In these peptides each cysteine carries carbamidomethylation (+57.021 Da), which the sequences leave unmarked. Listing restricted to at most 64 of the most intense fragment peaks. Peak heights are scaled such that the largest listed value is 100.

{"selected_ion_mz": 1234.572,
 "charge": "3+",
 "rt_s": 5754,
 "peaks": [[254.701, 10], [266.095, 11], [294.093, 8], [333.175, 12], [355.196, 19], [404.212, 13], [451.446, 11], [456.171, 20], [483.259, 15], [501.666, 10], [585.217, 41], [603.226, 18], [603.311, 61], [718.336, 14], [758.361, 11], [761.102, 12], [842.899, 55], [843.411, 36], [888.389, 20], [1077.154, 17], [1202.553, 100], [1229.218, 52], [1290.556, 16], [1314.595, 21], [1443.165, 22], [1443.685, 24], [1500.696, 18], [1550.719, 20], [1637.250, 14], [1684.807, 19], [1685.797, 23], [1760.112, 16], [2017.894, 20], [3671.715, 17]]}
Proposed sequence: [+42.0106]-SQDTEVDMKDVELNELEPEKQPMNAADGAAAGEK [0.90]
PTMs: acetylation on the N-terminus | Bond coverage: 11 of 33 | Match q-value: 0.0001
Peak assignments: {"333.175": "y3", "404.212": "y4", "603.311": "y7", "718.336": "y8", "1202.553": "y13", "1684.807": "y17", "842.899": "y17++", "1443.165": "y27++", "1500.696": "y28++", "603.226": "b5", "1290.556": "b11", "888.389": "b15++", "2017.894": "b17", "456.171": "b4-H2O", "585.217": "b5-H2O", "355.196": "internal PEK", "483.259": "internal PEKQ", "1685.797": "y17 isotope"}

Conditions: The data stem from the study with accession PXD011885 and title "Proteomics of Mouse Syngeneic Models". The sample derives from Mus musculus. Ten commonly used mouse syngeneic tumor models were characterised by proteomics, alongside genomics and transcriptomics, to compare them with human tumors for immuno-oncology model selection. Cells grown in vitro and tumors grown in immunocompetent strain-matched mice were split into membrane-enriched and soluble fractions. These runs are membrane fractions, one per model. Conditions of this sample: strain: 4T1; tumor type: breast cancer; extract: membrane-enriched fraction. Proteins were digested with trypsin. The instrument in this experiment was Q Exactive; ions were fragmented by HCD.